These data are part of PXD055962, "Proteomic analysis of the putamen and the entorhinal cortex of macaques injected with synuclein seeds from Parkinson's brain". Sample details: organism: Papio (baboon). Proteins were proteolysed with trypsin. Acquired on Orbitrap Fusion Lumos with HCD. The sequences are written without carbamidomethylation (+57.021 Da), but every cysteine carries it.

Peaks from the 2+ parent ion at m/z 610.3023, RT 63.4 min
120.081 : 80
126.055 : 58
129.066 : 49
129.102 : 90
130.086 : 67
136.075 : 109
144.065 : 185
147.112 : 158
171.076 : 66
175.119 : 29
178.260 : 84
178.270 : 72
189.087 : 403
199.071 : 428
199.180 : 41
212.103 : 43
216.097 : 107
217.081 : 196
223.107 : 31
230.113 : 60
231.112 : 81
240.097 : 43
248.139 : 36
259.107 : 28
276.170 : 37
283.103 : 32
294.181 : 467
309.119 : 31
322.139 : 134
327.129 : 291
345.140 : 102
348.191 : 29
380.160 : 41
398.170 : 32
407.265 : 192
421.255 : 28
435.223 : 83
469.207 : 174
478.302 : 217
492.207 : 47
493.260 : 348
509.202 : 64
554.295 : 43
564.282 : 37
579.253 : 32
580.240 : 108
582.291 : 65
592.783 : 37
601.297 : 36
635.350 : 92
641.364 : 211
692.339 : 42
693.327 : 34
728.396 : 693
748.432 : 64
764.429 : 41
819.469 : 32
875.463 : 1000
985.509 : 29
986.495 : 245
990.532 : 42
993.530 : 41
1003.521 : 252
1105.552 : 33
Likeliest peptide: DTQFSYAIFK (99%)
Elemental formula: C58H82N12O17
Monoisotopic mass: 1218.5921 Da
Error: -1.7 ppm
Matched intensity: 78%
Protein match: Immunoglobulin superfamily member 8 (IGSF8, A0A8I5N8E1)
Residues: 86-95
Residues the ladder does not order: D1-T2
Peak annotations:
120.081 : 80 imm. F
126.055 : 58 ?
129.066 : 49 ?
129.102 : 90 y_1-18
130.086 : 67 y_1-17
136.075 : 109 imm. Y
144.065 : 185 ?
147.112 : 158 y_1
171.076 : 66 ?
175.119 : 29 ?
178.260 : 84 ?
178.270 : 72 ?
189.087 : 403 a_2
199.071 : 428 b_2-18
199.180 : 41 ?
212.103 : 43 TQ-18 internal
216.097 : 107 ?
217.081 : 196 b_2
223.107 : 31 ?
230.113 : 60 TQ internal
231.112 : 81 ?
240.097 : 43 ?
248.139 : 36 ?
259.107 : 28 ?
276.170 : 37 y_2-18
283.103 : 32 ?
294.181 : 467 y_2
309.119 : 31 ?
322.139 : 134 SYA internal
327.129 : 291 b_3-18
345.140 : 102 b_3
348.191 : 29 YAI internal
380.160 : 41 FSY-18 internal
398.170 : 32 FSY internal
407.265 : 192 y_3
421.255 : 28 ?
435.223 : 83 SYAI internal
469.207 : 174 FSYA internal
478.302 : 217 y_4
492.207 : 47 b_4
493.260 : 348 y_8-18^2
509.202 : 64 ?
554.295 : 43 ?
564.282 : 37 ?
579.253 : 32 ?
580.240 : 108 ?
582.291 : 65 ?
592.783 : 37 ?
601.297 : 36 prec-18^2
635.350 : 92 ?
641.364 : 211 y_5
692.339 : 42 ?
693.327 : 34 ?
728.396 : 693 y_6
748.432 : 64 ?
764.429 : 41 ?
819.469 : 32 ?
875.463 : 1000 y_7
985.509 : 29 y_8-18
986.495 : 245 y_8-17
990.532 : 42 ?
993.530 : 41 ?
1003.521 : 252 y_8
1105.552 : 33 ?